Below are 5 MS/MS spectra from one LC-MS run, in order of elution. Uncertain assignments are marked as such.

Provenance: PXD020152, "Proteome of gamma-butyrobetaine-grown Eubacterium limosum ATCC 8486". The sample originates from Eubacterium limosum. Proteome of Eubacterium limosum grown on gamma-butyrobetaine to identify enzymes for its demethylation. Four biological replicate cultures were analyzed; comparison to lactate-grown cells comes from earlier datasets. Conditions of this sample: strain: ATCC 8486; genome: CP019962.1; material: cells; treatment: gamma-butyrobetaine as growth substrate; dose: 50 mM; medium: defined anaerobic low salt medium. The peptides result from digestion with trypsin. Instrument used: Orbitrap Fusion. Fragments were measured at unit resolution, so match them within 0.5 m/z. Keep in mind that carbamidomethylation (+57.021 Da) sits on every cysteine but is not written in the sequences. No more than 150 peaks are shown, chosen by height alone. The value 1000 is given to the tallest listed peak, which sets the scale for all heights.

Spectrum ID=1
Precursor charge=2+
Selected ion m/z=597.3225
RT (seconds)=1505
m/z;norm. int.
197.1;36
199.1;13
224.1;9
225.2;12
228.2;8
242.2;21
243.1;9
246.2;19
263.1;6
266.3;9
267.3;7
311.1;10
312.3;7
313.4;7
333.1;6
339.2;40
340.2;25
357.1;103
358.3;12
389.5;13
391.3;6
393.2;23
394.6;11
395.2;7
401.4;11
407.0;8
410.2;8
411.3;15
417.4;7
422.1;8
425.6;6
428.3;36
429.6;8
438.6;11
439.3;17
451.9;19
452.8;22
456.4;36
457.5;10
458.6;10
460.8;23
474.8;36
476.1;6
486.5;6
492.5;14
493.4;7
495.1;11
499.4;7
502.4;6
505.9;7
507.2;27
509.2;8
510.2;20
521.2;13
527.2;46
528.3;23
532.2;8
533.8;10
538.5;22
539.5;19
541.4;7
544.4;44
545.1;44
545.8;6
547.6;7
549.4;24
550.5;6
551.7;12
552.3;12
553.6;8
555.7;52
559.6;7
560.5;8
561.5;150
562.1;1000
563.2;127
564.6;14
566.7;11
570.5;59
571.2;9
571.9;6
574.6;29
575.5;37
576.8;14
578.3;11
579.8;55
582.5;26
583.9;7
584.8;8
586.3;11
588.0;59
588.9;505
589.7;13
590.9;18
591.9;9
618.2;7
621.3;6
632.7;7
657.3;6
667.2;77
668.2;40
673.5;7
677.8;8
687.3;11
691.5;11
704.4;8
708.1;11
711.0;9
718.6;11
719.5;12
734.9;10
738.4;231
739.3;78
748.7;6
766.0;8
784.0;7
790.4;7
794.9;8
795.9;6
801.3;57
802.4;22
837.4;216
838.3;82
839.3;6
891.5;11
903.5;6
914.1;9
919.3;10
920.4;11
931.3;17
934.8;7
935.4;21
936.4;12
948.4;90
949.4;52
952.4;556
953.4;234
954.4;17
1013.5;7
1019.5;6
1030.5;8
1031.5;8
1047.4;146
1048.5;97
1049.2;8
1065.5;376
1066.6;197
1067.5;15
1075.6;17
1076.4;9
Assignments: b2 (242.2), b3-H2O (339.2), b3 (357.1), b3 M+1 (358.3), y3 (393.2), a4 (428.3), b4 (456.4), b4 M+1 (457.5), y4 (507.2), b5-NH3 (510.2), b5 (527.2), y5 (667.2), y5 M+1 (668.2), y6 (738.4), y6 M+1 (739.3), b7 (801.3), b7 M+1 (802.4), y7 (837.4), y7 M+1 (838.3), y8-NH3 (935.4), y8-NH3 M+1 (936.4), b8 (948.4), b8 M+1 (949.4), y8 (952.4), y8 M+1 (953.4), b9 (1047.4), y9 (1065.5), y9 M+1 (1066.6)
Best candidate: KIDVACNFVK (confidence 99%)
Modifications: only the fixed ones | Species: Eubacterium limosum | Measured neutral mass: 1192.630 Da

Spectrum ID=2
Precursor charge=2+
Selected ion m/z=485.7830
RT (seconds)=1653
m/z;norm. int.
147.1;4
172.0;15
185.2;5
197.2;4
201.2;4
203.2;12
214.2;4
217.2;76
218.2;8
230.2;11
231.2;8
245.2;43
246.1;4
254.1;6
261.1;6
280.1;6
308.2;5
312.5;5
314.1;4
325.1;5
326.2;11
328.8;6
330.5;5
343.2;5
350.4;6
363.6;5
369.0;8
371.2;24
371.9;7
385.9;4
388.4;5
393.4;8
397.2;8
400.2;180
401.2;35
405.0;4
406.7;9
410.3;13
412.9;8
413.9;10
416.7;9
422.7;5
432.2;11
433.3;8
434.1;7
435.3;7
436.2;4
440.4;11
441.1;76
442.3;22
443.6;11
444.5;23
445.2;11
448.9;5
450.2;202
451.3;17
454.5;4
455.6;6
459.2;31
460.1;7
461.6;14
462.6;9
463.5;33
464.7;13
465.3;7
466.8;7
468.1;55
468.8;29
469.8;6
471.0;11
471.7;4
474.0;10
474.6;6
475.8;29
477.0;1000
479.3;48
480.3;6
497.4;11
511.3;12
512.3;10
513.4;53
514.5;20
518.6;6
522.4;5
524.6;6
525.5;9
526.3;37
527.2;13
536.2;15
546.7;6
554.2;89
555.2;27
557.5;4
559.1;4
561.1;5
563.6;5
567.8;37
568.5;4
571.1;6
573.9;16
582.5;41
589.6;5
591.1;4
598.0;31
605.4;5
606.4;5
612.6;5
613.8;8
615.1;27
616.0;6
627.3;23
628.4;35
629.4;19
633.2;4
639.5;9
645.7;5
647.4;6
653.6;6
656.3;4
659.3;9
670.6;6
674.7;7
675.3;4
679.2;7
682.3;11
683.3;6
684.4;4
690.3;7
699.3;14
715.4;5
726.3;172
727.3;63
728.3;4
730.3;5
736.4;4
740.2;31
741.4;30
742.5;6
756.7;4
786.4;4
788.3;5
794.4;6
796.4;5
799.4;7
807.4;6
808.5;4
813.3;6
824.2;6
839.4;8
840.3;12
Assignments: y7 2+ (371.2), y4 (400.2), y4 M+1 (401.2), b4-NH3 (441.1), b4-NH3 M+1 (442.3), prec-H2O 2+ (477.0), y5 (513.4), y5 M+1 (514.5), b5-NH3 (554.2), b5-NH3 M+1 (555.2), y6 (628.4), y6 M+1 (629.4)
Best candidate: QTLDIPGVK (confidence 98%)
Modifications: none | Measured neutral mass: 969.551 Da

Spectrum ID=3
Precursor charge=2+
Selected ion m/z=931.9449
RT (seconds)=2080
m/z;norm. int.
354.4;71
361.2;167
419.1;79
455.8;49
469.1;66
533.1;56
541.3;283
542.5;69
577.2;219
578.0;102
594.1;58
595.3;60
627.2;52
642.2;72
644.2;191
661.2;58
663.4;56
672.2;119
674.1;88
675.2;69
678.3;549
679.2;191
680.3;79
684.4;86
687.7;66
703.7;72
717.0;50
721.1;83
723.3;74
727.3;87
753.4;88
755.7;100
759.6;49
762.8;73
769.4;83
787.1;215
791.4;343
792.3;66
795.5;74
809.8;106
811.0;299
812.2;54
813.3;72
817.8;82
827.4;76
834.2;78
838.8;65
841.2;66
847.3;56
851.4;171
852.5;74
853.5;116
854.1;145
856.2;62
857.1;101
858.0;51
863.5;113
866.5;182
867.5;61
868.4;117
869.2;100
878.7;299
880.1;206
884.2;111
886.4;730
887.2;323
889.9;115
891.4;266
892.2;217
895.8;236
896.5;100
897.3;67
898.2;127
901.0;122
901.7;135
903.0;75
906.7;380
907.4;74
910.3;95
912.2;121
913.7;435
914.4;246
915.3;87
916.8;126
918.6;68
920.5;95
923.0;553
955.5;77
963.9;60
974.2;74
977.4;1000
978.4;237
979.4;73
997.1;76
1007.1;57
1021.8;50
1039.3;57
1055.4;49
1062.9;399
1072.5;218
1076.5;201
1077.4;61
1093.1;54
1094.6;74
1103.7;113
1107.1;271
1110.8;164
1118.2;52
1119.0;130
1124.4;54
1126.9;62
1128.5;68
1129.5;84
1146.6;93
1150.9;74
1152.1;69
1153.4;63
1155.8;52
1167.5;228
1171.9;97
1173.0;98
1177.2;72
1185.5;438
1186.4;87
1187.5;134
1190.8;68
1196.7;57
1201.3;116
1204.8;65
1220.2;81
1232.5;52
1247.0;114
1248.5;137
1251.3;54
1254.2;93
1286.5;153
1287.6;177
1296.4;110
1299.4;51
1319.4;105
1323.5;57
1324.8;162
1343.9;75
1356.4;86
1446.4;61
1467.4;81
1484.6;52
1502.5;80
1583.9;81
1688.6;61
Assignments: y3 (361.2), y5 (577.2), y5 M+1 (578.0), y10 2+ (595.3), y6-NH3 (661.2), b6 (674.1), y6 (678.3), y6 M+1 (679.2), b7-H2O (769.4), y7 (791.4), y7 M+1 (792.3), b8-H2O (868.4), b8 (886.4), b8 M+1 (887.2), prec-H2O 2+ (923.0), y8 (977.4), y8 M+1 (978.4), b9-NH3 (1055.4), b9 (1072.5), y9 (1076.5), y9 M+1 (1077.4), b10-H2O (1167.5), b10 (1185.5), b10 M+1 (1186.4), b11 (1286.5), b13-H2O (1484.6)
Best candidate: DVDSQELVWITSEGER (confidence 90%)
Modifications: none | Measured neutral mass: 1861.875 Da

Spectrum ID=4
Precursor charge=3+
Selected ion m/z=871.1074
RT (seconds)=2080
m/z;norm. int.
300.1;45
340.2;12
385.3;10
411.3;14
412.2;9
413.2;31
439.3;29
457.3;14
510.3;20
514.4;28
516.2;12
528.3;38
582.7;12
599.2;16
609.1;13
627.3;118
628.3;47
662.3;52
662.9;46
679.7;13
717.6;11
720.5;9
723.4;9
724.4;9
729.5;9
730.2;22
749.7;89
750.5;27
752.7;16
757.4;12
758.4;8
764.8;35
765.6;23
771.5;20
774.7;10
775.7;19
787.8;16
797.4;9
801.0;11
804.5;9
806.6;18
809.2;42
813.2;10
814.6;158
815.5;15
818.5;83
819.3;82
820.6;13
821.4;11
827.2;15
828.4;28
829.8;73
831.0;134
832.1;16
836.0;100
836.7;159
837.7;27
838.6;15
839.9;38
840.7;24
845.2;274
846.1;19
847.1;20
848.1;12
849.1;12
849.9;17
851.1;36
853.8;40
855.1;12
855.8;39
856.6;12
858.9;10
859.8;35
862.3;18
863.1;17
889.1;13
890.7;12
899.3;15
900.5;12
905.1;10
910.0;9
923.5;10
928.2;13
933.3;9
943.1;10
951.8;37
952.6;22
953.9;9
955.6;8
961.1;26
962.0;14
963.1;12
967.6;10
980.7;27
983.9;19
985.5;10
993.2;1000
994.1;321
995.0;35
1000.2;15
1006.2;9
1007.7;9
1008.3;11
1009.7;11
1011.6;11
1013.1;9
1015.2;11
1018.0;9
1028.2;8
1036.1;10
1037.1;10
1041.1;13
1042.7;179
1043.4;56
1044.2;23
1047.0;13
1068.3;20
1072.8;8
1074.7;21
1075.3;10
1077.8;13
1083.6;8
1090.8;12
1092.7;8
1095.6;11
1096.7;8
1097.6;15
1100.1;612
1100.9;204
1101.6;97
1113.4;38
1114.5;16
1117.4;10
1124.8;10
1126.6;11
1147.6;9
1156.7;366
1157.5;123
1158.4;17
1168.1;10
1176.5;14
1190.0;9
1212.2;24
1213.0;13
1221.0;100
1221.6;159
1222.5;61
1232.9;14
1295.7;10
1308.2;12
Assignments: b3 (300.1), b4 (413.2), b5 (528.3), b6 or b12 2+ (627.3), y22 3+ (814.6), y18 2+ (993.2), y19 2+ (1042.7), y20 2+ (1100.1), y21 2+ (1156.7), y22 2+ (1221.0)
Best candidate: AVEIDVPM[+15.9949]VIAVCDMGGNTVLVHR (confidence 65%); alternatively AVEIDVPMVIAVCDM[+15.9949]GGNTVLVHR (confidence 25%)
Same sequence; the site is what is uncertain.
Species: Eubacterium limosum | Measured neutral mass: 2610.300 Da

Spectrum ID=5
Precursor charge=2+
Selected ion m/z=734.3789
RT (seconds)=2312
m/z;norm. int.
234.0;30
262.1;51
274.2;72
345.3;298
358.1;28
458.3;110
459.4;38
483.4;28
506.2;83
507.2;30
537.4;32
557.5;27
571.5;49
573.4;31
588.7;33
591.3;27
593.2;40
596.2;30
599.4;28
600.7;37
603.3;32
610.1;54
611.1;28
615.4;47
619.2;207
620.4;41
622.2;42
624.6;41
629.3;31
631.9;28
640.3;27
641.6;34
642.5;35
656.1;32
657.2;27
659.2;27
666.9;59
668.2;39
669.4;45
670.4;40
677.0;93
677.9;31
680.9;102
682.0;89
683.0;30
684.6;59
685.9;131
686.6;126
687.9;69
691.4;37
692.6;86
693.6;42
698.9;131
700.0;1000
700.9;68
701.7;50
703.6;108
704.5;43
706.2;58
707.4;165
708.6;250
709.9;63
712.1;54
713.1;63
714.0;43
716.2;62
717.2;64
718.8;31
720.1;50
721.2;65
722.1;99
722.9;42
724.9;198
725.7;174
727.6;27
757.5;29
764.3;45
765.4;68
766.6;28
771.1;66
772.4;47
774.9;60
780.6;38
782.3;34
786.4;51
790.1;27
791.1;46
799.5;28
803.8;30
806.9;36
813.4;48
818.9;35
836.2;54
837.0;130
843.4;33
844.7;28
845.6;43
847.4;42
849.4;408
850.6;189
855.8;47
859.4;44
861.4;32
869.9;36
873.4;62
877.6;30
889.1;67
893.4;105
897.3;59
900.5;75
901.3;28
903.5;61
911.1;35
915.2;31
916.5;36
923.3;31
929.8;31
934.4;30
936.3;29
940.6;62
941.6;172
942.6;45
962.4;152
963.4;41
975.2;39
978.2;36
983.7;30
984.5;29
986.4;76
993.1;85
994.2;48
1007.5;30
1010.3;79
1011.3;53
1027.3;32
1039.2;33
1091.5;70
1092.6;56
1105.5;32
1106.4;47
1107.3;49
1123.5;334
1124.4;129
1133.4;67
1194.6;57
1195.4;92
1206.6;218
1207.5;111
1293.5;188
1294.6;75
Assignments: a2 (234.0), b2 (262.1), y2 (274.2), y3 (345.3), y4 (458.3), y4 M+1 (459.4), b4 (506.2), b4 M+1 (507.2), b5 (619.2), b5 M+1 (620.4), b6-H2O (764.3), b6 (782.3), y7 (849.4), y7 M+1 (850.6), b7 (897.3), y8 (962.4), y8 M+1 (963.4), b8 (1010.3), b8 M+1 (1011.3), y9 (1091.5), y9 M+1 (1092.6), b9-H2O (1105.5), b9-NH3 (1106.4), b9 (1123.5), b9 M+1 (1124.4), b10 (1194.6), y10 (1206.6), y10 M+1 (1207.5), b11 (1293.5), b11 M+1 (1294.6)
Best candidate: NFDEIYDLIAVR (confidence 99%)
Modifications: none | Measured neutral mass: 1466.743 Da